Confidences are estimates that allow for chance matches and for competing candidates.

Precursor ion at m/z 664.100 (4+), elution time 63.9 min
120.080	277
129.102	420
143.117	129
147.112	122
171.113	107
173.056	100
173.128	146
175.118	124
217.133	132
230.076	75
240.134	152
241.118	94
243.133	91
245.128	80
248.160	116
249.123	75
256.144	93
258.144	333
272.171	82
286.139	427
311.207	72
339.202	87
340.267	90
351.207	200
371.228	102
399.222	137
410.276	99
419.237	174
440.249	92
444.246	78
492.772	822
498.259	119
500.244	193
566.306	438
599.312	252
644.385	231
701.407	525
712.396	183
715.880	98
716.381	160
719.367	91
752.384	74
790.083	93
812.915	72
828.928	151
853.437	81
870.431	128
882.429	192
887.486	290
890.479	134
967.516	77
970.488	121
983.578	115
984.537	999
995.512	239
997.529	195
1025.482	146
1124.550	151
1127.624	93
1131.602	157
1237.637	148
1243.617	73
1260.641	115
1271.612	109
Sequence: N[Deamidated]GLLVIRDDPEGLEFPWGPKPFR
Confidence: high, 99%
Could also be: -
Modified residues: deamidation on N1; Calculated monoisotopic mass: 2652.3700 Da; Explained intensity: 64%; Backbone bonds with an ion: 14 of 22; Species: Homo sapiens; Order not shown by the fragments: N1-G2, I6-D9, P10-E11, G12-L13, P19-K20, P21-F22
Peaks accounted for: 120.080 = imm. F; 143.117 = int(GL-CO); 171.113 = int(GL); 173.056 = b2; 175.118 = y1; 217.133 = int(FP-CO); 243.133 = int(LE); 245.128 = int(FP); 258.144 = a3; 286.139 = b3; 351.207 = y6²⁺; 371.228 = a4; 399.222 = b4; 419.237 = y3; 444.246 = y7²⁺; 492.772 = y8²⁺; 500.244 = int(IRDD); 566.306 = y9²⁺; 644.385 = y5; 701.407 = y6; 715.880 = y12²⁺; 716.381 = y12²⁺+i; 719.367 = y18³⁺; 752.384 = y19³⁺; 790.083 = y20³⁺; 828.928 = y14²⁺; 887.486 = y7; 967.516 = y8-NH3; 984.537 = y8; 997.529 = b9; 1131.602 = y9; 1243.617 = y10-NH3; 1260.641 = y10

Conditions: The sample was prepared from Homo sapiens. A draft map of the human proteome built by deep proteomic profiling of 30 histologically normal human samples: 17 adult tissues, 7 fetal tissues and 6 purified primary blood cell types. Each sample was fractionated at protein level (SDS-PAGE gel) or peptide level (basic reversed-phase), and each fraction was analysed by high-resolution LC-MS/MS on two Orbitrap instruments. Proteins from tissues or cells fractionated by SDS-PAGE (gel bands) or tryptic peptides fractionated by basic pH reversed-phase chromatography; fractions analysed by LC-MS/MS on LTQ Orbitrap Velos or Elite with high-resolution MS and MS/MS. The sample: clinical group: histologically normal; time: fetal; material: testis; extract: basic reversed-phase peptide fractionation; method: basic reversed-phase fractionation, LTQ Orbitrap Elite; fraction: 14. Digestion: trypsin. Fragmentation mode: HCD.